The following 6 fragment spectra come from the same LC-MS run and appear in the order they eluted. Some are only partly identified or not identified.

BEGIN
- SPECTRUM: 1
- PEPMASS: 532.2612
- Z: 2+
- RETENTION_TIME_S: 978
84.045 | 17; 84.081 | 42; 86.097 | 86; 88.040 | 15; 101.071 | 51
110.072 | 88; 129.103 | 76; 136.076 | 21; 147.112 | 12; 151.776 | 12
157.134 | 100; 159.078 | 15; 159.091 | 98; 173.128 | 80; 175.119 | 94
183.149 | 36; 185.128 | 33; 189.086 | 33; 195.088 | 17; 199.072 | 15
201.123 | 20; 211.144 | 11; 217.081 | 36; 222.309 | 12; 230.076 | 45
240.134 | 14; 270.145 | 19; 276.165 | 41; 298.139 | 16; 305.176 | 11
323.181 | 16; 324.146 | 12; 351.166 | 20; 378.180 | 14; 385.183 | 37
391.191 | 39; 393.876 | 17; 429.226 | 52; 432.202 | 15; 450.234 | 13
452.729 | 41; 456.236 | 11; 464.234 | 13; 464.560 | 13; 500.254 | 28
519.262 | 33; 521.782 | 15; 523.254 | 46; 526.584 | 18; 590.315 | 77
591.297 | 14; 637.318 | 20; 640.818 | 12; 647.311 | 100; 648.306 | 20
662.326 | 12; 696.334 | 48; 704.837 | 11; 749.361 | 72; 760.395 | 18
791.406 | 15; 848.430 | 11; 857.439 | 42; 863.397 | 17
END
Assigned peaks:
86.097  immonium L/I
88.040  immonium D
110.072  immonium H
173.128  a2
175.119  y1
201.123  b2
270.145  b3-H2O
276.165  y2
391.191  y3
432.202  y7²⁺
523.254  parent-H2O²⁺
863.397  y7
ID: SLSTFHDTR
How sure: 40%

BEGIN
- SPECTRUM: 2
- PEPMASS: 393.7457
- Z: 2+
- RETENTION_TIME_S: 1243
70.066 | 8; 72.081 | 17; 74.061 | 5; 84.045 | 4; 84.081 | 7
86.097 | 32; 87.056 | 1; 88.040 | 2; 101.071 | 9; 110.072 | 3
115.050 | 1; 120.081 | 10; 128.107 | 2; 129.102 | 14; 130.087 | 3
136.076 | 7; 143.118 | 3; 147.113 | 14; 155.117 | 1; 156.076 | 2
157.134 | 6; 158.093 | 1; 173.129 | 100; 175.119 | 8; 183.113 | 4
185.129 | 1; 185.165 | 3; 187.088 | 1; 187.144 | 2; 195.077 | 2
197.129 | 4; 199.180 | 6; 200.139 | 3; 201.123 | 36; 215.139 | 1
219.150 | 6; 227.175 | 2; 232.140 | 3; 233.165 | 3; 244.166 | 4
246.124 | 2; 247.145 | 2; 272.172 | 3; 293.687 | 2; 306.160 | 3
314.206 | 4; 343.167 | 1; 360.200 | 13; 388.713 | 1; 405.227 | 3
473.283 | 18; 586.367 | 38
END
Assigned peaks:
72.081  immonium V
74.061  a1
84.045  immonium Q-NH3
86.097  immonium L/I
101.071  immonium Q
158.093  y1-NH3
173.129  a2
175.119  y1
183.113  b2-H2O
199.180  int. LL-CO
201.123  b2
227.175  int. LL
232.140  y2
293.687  y5²⁺
314.206  b3
360.200  y3
473.283  y4
586.367  y5
ID: TVLLQGR
How sure: 80%

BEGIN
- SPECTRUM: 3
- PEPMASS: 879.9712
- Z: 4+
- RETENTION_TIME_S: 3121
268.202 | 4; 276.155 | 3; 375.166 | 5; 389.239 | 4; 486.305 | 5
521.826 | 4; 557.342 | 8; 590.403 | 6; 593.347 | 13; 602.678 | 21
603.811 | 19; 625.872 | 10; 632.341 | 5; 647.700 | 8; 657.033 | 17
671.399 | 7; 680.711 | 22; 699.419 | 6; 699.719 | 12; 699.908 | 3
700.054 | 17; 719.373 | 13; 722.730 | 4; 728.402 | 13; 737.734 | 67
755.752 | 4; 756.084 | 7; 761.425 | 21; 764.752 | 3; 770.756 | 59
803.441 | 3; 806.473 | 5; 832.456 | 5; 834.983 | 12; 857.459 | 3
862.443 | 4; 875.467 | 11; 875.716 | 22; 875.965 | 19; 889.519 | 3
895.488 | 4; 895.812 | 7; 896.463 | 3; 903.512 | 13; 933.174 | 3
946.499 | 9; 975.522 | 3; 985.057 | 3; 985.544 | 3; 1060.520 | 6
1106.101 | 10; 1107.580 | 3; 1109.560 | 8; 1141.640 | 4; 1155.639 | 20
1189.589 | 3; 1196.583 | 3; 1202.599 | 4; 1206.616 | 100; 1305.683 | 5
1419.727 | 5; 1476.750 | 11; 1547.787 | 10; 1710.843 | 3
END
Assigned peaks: nothing assigned
ID: unassigned

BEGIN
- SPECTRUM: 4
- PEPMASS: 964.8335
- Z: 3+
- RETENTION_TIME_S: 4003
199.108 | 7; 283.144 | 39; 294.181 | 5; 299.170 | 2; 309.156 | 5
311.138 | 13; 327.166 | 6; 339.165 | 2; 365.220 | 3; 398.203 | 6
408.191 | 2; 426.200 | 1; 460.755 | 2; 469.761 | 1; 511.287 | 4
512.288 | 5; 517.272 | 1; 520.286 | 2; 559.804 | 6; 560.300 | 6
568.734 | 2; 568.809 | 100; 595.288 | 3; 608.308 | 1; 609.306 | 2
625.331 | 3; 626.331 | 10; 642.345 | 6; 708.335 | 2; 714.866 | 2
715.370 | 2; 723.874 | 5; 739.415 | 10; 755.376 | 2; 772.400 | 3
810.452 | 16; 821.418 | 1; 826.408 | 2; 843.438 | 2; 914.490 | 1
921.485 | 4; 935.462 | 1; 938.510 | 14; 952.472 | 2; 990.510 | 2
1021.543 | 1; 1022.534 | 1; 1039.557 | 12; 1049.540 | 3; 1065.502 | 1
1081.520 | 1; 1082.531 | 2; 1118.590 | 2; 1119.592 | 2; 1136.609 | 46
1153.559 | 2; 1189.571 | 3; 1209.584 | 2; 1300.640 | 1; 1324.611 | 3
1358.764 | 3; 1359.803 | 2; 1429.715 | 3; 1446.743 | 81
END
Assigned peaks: nothing assigned
ID: none found

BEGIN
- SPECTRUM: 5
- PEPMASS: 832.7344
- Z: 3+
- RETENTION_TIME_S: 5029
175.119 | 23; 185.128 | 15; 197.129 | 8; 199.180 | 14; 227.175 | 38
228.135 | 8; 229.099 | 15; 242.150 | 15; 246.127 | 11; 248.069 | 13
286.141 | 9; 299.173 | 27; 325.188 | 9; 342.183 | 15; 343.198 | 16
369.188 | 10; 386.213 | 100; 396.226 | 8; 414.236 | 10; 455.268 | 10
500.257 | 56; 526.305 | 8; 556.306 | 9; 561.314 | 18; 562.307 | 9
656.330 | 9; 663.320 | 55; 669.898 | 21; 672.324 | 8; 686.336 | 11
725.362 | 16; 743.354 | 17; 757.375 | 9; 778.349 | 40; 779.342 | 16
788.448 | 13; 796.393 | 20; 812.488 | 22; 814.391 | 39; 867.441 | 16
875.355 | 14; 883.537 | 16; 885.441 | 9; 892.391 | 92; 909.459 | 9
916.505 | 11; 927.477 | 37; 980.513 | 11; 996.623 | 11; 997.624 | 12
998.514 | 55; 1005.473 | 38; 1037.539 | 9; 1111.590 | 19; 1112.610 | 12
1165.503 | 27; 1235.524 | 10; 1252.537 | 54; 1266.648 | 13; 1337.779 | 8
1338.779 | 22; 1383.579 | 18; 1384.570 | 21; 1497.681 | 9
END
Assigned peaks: nothing assigned
ID: none found

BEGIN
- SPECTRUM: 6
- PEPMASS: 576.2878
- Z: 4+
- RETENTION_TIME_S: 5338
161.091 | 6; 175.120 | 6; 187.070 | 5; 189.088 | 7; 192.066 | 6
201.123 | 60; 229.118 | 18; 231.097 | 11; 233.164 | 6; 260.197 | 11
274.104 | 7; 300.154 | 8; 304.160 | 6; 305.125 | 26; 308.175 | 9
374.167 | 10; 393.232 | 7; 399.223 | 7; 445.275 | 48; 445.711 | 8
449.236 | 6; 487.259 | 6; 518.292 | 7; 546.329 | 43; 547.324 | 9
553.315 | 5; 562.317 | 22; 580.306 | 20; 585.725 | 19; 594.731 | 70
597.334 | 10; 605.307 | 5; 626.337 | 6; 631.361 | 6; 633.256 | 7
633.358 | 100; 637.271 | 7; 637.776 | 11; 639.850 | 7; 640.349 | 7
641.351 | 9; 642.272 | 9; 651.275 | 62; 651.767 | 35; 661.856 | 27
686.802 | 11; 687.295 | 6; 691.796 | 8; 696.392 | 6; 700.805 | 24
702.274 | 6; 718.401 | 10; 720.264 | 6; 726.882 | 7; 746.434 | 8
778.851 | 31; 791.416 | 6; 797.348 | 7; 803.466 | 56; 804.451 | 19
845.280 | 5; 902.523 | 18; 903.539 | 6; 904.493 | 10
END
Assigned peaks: nothing assigned
ID: no peptide assigned

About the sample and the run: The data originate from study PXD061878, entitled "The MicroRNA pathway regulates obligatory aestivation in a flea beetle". The sample was taken from Psylliodes chrysocephalus. Sample conditions: material: whole body, adult females (pool of 4). Digestion protease: trypsin. The spectra come from Q Exactive, and fragmentation was by HCD.